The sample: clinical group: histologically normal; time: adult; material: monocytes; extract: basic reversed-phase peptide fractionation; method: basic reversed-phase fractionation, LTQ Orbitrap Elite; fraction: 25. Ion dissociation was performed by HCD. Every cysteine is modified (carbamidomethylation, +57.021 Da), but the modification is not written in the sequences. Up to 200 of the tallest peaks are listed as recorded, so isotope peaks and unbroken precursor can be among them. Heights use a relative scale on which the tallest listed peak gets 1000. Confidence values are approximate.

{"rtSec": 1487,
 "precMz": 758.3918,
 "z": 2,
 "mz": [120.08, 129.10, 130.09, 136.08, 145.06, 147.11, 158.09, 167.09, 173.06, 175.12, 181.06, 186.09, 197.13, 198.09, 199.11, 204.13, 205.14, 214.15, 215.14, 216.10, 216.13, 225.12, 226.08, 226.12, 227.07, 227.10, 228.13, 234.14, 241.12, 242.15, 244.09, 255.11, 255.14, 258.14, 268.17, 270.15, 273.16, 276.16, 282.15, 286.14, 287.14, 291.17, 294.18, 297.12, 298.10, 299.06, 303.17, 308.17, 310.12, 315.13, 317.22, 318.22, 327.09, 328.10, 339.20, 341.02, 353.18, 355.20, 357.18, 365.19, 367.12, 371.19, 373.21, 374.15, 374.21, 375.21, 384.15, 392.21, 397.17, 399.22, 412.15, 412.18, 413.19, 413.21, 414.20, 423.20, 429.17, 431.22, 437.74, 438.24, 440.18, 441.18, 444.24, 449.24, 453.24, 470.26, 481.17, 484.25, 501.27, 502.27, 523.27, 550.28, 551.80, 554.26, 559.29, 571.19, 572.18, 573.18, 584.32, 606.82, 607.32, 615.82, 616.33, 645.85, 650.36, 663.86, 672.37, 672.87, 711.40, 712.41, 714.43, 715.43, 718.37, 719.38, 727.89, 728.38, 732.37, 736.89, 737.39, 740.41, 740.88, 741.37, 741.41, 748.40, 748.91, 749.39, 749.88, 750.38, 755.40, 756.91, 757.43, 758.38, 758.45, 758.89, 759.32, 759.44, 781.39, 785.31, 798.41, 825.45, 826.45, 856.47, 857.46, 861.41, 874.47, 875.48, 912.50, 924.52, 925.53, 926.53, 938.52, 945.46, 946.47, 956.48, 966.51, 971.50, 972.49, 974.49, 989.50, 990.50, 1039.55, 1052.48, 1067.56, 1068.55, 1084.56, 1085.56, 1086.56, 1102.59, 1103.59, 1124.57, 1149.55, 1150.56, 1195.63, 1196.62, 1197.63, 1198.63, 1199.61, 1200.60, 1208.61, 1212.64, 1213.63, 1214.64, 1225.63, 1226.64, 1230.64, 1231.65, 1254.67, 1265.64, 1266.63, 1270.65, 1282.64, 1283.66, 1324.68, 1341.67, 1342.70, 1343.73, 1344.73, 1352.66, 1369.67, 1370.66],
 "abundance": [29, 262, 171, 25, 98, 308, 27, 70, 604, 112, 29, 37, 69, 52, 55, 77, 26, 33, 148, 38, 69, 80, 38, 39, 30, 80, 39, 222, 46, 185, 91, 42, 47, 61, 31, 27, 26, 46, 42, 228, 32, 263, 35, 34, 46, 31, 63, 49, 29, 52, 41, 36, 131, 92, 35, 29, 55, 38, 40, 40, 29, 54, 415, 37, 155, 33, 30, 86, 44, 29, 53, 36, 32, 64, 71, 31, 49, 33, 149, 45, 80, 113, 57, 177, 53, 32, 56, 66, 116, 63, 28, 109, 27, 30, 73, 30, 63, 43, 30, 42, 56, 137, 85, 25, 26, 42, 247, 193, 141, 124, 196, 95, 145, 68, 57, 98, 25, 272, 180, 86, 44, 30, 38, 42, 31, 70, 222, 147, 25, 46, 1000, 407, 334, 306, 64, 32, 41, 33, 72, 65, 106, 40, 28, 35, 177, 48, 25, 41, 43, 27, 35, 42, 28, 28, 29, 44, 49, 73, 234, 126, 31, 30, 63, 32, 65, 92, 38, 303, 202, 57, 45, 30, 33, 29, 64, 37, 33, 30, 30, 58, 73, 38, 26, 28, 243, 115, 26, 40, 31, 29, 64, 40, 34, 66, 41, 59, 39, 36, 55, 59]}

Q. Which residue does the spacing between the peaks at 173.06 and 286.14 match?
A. Gap 113.08: leucine or isoleucine (L/I), residue mass 113.08.

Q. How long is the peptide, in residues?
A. 14 residues long.

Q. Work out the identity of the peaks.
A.
mz,ion
147.11,y1+ +K
234.14,y2+ +S
291.17,y3+ +G
392.21,y4+ +T
449.24,y5+ +G
550.28,y6+ +T
718.37,y8+ +PA
874.47,y9+ +R
437.74,y9++
989.50,y10+ +D
1102.59,y11+ +I
551.80,y11++
1230.64,y12+ +Q
615.82,y12++
1343.73,y13+ +I
672.37,y13++
173.06,b1+ +(carb)-E
286.14,b2+ +I
414.20,b3+ +Q
798.41,b6+ +IDR
966.51,b8+ +PA
1124.57,b10+ +TG
1225.63,b11+ +T
1282.64,b12+ +G
1369.67,b13+ +S
129.10,y1-H2O+
130.09,y1-NH3+
216.13,y2-H2O+
273.16,y3-H2O+
431.22,y5-H2O+
856.47,y9-H2O+
971.50,y10-H2O+
1085.56,y11-NH3+
1212.64,y12-H2O+
1213.63,y12-NH3+
606.82,y12-H2O++
607.32,y12-NH3++
397.17,b3-NH3+
781.39,b6-NH3+
145.06,a1+
258.14,a2+
1197.63,a11+
1341.67,a13+
749.39,parent-H2O++
749.88,parent-NH3++
198.09,internal GTG-H2O
214.15,internal IQ-CO
216.10,internal GTG
242.15,internal IQ
270.15,internal PAT
357.18,internal QID
470.26,internal IQID
287.14,b2+ 13C
438.24,y9++ 13C
616.33,y12++ 13C
672.87,y13++ 13C
719.38,y8+ 13C
750.38,parent-NH3++ 13C
875.48,y9+ 13C
990.50,y10+ 13C
1086.56,y11-NH3+ 13C
1103.59,y11+ 13C
1198.63,a11+ 13C
1231.65,y12+ 13C
1344.73,y13+ 13C
1370.66,b13+ 13C

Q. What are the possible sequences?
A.
* (carb)-EIQIDRPATGTGSK (confidence 0.99)

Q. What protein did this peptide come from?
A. RuvB-like 2 (RUVBL2, Q9Y230), residues 144 to 157.

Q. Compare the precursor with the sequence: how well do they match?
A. The mass error is +0.1 ppm, as the calculated m/z is 758.3917.